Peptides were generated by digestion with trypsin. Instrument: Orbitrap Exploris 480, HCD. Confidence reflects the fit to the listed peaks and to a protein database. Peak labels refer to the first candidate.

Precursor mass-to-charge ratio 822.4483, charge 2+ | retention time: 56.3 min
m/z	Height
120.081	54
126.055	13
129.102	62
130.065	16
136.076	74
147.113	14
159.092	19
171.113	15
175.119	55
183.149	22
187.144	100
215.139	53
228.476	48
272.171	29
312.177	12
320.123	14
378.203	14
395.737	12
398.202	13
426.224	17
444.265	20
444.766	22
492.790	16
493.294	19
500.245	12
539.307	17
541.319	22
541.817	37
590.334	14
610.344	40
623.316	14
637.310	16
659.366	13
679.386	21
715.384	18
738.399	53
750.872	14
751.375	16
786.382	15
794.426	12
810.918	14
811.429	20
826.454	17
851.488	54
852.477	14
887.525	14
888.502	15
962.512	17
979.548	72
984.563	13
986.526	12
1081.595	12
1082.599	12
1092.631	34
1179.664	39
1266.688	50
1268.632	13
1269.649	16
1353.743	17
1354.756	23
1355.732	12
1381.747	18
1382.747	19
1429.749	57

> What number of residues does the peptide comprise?
It contains 14 residues.

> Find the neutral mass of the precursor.
Applying (m/z − 1.00728) × 2 yields 1642.882 Da.

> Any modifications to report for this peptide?
Nope.

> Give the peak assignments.
175.119 y1 | 312.177 y2 | 426.224 y3 | 539.307 y4 | 610.344 y5 | 738.399 y6 | 851.488 y7 | 979.548 y8 | 1092.631 y9 | 1179.664 y10 | 590.334 y10++ | 1266.688 y11 | 1429.749 y12 | 715.384 y12++ | 215.139 b2 | 378.203 b3 | 962.512 y8-NH3 | 187.144 a2 | 136.076 Y immonium

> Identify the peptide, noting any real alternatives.
1. TIYSSLQLQALNHR (confidence 99%)